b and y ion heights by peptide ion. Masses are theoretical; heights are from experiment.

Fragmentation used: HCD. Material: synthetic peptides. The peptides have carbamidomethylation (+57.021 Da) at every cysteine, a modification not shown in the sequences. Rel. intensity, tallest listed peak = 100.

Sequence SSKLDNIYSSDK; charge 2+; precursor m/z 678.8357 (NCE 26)
591.804	100 (y10++)
1054.505	68 (y9)
941.421	63 (y8)
416.250	34 (b4)
599.267	33 (y5)
436.204	26 (y4)
635.320	26 (y11++)
826.394	22 (y7)
531.277	21 (b5)
303.166	19 (b3)
349.172	13 (y3)
147.113	12 (y1)
758.404	12 (b7)
712.351	9 (y6)
1210.559	9 (b11)
262.140	8 (y2)
921.468	8 (b8)
645.320	6 (b6)
1182.600	6 (y10)
175.071	5 (b2)
1008.500	3 (b9)
1095.532	2 (b10)

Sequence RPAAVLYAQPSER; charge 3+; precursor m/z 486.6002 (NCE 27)
488.246	100 (y4)
608.388	64 (b6)
771.451	33 (b7)
495.304	32 (b5)
687.342	24 (y6)
616.305	21 (y5)
244.627	17 (y4++)
842.488	15 (b8)
386.229	14 (b7++)
850.405	12 (y7)
421.748	9 (b8++)
970.547	6 (b9)
391.194	6 (y3)
304.698	6 (b6++)
396.235	6 (b4)
175.119	4 (y1)
304.162	1 (y2)
963.489	1 (y8)
425.706	1 (y7++)
248.156	1 (b5++)
308.656	1 (y5++)
344.175	1 (y6++)
485.777	1 (b9++)
325.198	1 (b3)
482.248	1 (y8++)

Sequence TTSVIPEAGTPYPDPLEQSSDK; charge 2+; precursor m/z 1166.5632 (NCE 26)
915.923	100 (y17++)
1830.839	66 (y17)
1375.638	50 (y12)
389.203	33 (b4)
903.442	31 (y8)
502.287	24 (b5)
1115.521	20 (y10)
1533.707	16 (y14)
972.465	15 (y18++)
957.489	11 (b10)
1604.744	9 (y15)
1476.685	6 (y13)
799.420	3 (b8)
564.262	3 (y5)
688.322	3 (y12++)
436.204	3 (y4)
693.305	2 (y6)
1278.585	2 (y11)
1943.923	2 (y18)
856.441	2 (b9)
1217.605	2 (b12)
290.135	2 (b3)
203.103	2 (b2)
738.846	1 (y13++)

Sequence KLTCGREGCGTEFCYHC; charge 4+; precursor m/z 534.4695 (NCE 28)
179.048	100 (y1)
675.300	45 (b12++)
639.201	31 (y4)
786.270	25 (y5)
479.171	20 (y3)
560.255	20 (b10++)
610.779	19 (b11++)
316.107	16 (y2)
393.639	11 (y5++)
915.312	8 (y6)
531.745	7 (b9++)
748.835	6 (b13++)
242.186	4 (b2)
451.729	4 (b8++)
320.104	4 (y4++)

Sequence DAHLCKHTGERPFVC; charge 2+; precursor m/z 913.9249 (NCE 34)
324.130	100 (b3)
1102.510	42 (y9)
1390.635	33 (y11)
965.451	25 (y8)
437.214	24 (b4)
1230.605	18 (y10)
864.403	16 (y7)
1503.719	15 (y12)
820.893	13 (y13++)
597.245	10 (b5)
678.339	9 (y5)
856.411	9 (y14++)
522.238	7 (y4)
752.363	6 (y12++)
179.048	6 (y1)
824.904	6 (b14++)
725.340	6 (b6)
278.117	5 (y2)
775.370	4 (b13++)
695.821	4 (y11++)
653.309	3 (b11++)
807.382	3 (y6)
963.447	2 (b8)
1305.612	2 (b11)
551.759	1 (y9++)
1149.511	1 (b10)
425.185	1 (y3)
615.806	1 (y10++)
575.259	1 (b10++)

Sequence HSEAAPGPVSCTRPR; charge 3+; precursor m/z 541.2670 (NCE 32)
742.867	100 (y14++)
699.351	50 (y13++)
563.793	46 (y10++)
634.830	27 (y12++)
225.098	22 (b2)
599.311	16 (y11++)
272.172	13 (y2)
496.215	10 (b5)
650.289	8 (b7)
486.756	5 (y8++)
425.178	4 (b4)
354.141	4 (b3)
776.383	3 (y6)
515.267	3 (y9++)
175.119	3 (y1)
1126.579	3 (y10)
689.351	1 (y5)
1029.526	1 (y9)
675.815	1 (b13++)
388.695	1 (y6++)
846.410	1 (b9)
467.225	1 (b10++)
972.504	1 (y8)
374.175	1 (b8++)
325.648	1 (b7++)